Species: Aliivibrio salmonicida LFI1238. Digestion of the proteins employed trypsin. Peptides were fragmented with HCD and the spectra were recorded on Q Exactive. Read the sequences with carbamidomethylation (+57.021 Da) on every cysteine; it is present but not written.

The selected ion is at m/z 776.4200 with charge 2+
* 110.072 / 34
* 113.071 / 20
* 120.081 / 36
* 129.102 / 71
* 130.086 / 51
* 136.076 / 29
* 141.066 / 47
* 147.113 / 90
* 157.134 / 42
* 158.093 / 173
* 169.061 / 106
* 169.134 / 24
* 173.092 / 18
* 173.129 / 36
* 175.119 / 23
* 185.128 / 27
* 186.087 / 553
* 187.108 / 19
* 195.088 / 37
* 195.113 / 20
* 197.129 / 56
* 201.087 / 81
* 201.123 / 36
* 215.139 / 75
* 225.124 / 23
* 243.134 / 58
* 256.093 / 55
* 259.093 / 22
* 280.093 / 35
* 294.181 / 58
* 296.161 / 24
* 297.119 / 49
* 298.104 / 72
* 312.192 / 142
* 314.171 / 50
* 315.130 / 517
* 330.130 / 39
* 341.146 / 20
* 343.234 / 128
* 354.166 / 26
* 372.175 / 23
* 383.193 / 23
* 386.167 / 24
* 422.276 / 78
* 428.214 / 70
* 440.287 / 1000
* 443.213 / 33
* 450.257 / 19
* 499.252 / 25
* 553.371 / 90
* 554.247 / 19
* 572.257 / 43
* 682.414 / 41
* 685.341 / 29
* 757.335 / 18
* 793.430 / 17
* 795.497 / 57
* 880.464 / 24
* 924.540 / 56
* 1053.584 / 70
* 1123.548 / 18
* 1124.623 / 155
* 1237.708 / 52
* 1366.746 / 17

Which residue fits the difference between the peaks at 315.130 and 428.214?
With a residue mass of 113.084, leucine or isoleucine (L/I) matches the gap of 113.084.

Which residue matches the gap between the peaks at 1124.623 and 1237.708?
Gap of 113.085 observed, consistent with residue mass 113.084 for leucine or isoleucine (L/I).

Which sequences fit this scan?
NAEIAEELELPPVK - almost certain

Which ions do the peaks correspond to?
129.102 (y1-H2O); 130.086 (y1-NH3); 147.113 (y1); 157.134 (internal IA-CO); 158.093 (a2); 169.061 (b2-NH3); 169.134 (internal PV-CO); 173.092 (internal AE-CO); 185.128 (internal IA); 186.087 (b2); 195.113 (internal PP); 197.129 (internal PV); 201.087 (internal AE); 215.139 (internal EI-CO); 225.124 (internal EI-H2O); 243.134 (internal EI); 259.093 (internal EE); 294.181 (internal PPV); 296.161 (internal AEI-H2O); 297.119 (b3-H2O); 298.104 (b3-NH3); 314.171 (internal AEI); 315.130 (b3); 330.130 (internal AEE); 343.234 (y3); 354.166 (internal EEL-H2O); 372.175 (internal EEL); 422.276 (y4-H2O); 428.214 (b4); 440.287 (y4); 443.213 (internal EIAE); 499.252 (b5); 553.371 (y5); 682.414 (y6); 757.335 (b7); 795.497 (y7); 924.540 (y8); 1053.584 (y9); 1124.623 (y10); 1237.708 (y11); 1366.746 (y12)

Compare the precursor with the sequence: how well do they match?
From the calculated m/z, 776.4169, an error of +4.0 ppm follows.

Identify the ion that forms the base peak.
m/z 440.287 is y4: the last 4 residues (PPVK), charge 1+.

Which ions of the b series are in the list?
b2, b3, b4, b5 and b7.